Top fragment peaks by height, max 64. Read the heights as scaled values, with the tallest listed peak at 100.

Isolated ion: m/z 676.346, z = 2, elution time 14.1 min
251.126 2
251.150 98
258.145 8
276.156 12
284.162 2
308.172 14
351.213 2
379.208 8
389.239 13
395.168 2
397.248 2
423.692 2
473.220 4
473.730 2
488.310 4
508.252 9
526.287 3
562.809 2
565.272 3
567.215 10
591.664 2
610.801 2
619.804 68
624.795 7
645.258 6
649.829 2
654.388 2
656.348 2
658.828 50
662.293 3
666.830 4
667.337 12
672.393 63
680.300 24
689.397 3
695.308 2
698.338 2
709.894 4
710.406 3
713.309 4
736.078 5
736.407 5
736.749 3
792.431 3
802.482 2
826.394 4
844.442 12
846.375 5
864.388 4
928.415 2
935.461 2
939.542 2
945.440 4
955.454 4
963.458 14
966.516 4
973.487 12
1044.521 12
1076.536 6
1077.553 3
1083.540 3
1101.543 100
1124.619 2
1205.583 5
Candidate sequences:
  LHGAEGDPSVLEK (prob. 99%)
Monoisotopic mass: 1350.6779 Da; Explained intensity: 79%; Bonds covered: 11 of 12; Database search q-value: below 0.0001; Protein match: PH domain-containing protein (MXAN_6930, Q1CX30); Protein positions: 60-72; Organism: Myxococcus xanthus; Precursor neutral mass: 1350.677 Da; Order taken from the database: P8-S9
Matched peaks:
| m/z | ion |
|---|---|
| 251.150 | b2 |
| 258.145 | y2-H2O |
| 276.156 | y2 |
| 284.162 | PSV internal |
| 308.172 | b3 |
| 351.213 | a4 |
| 379.208 | b4 |
| 389.239 | y3 |
| 395.168 | HGAE internal |
| 397.248 | PSVL internal |
| 423.692 | b9-H2O++ |
| 473.220 | b10-H2O++ |
| 488.310 | y4 |
| 508.252 | b5 |
| 526.287 | PSVLE internal |
| 565.272 | b6 |
| 610.801 | y12-H2O++ |
| 619.804 | y12++ |
| 654.388 | y6-H2O |
| 662.293 | b7-H2O |
| 667.337 | parent-H2O++ |
| 672.393 | y6 |
| 680.300 | b7 |
| 844.442 | y8 |
| 846.375 | b9-H2O |
| 864.388 | b9 |
| 935.461 | a10 |
| 945.440 | b10-H2O |
| 963.458 | b10 |
| 973.487 | y9 |
| 1044.521 | y10 |
| 1076.536 | b11 |
| 1083.540 | y11-H2O |
| 1101.543 | y11 |
| 1205.583 | b12 |

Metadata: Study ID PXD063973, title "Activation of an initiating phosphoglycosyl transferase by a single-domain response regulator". Source species: Myxococcus xanthus DK 1622. The protease here was trypsin. Mass spectrometer: Orbitrap Exploris 480. Fragmentation method: HCD.